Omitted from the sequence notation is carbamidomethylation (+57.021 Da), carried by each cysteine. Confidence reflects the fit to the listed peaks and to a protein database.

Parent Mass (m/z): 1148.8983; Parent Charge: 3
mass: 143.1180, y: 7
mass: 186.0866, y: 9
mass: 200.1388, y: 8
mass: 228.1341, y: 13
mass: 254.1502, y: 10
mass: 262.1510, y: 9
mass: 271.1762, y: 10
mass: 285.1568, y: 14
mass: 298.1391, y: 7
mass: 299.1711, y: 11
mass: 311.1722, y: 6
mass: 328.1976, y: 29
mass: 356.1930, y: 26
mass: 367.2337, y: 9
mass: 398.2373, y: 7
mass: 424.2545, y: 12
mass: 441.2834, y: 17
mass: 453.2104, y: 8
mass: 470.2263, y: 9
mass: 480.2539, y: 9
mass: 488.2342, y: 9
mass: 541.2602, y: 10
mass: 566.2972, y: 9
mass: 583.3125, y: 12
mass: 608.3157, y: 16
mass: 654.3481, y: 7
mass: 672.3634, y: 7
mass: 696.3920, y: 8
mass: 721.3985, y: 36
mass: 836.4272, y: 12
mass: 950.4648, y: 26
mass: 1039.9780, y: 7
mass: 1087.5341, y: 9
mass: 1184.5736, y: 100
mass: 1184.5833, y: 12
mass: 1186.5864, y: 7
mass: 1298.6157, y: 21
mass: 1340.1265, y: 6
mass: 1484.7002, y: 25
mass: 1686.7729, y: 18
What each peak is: [(262.1510, "y(2)"), (480.2539, "y(4)"), (608.3157, "y(5)"), (721.3985, "y(6)"), (836.4272, "y(7)"), (950.4648, "y(8)"), (1087.5341, "y(9)"), (1184.5833, "y(10)"), (1298.6157, "y(11)"), (1484.7002, "y(12)"), (1686.7729, "y(14)"), (186.0866, "b(3)"), (299.1711, "b(4)"), (356.1930, "b(5)"), (583.3125, "b(7)"), (696.3920, "b(8)"), (566.2972, "b(7)-NH3"), (271.1762, "a(4)"), (328.1976, "a(5)"), (200.1388, "internal IN-CO"), (228.1341, "internal IN"), (285.1568, "internal GIN"), (398.2373, "internal LGIN")]
Interpretation: AGGLGINLATADTVIIYDSDWNPHNDIQAFSR
Confidence: confident, 99%
Elemental formula: C152H230N42O50; Precursor error: -0.4 ppm; Bonds covered: 16 of 31; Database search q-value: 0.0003; Measured neutral mass: 3443.673 Da

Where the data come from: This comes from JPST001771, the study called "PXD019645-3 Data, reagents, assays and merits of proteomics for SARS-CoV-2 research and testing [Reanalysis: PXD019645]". Experimental condition: material: cells. Digestion protease: trypsin. Tandem mass spectra were obtained on Orbitrap Fusion Lumos.